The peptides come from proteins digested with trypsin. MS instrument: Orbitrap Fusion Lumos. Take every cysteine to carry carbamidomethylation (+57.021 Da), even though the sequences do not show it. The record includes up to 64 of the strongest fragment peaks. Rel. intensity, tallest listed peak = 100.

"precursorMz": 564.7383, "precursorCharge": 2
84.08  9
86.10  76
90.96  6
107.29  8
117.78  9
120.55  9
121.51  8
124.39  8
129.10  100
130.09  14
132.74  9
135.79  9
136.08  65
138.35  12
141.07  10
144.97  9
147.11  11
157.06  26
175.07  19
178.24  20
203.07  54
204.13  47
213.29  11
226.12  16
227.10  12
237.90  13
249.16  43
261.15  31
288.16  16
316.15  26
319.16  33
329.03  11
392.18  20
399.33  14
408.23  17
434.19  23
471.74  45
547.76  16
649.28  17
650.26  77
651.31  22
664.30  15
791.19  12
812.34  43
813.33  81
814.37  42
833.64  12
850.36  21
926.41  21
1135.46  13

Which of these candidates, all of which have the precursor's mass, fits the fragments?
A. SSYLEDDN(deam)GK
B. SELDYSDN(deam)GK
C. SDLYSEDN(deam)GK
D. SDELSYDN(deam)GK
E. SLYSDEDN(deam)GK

Option C, SDLYSEDN(deam)GK. The b and y ion matches total 5 for A, 4 for B, 9 for C, 6 for D and 4 for E.

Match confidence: secure, 99%
Matched peaks: 147.11 y1 | 204.13 y2 | 319.16 y3 | 434.19 y4 | 650.26 y6 | 813.33 y7 | 926.41 y8 | 203.07 b2 | 316.15 b3 | 129.10 y1-H2O | 130.09 y1-NH3 | 175.07 a2 | 288.16 a3 | 392.18 internal-DLY | 84.08 imm K-NH3 | 86.10 imm L/I | 136.08 imm Y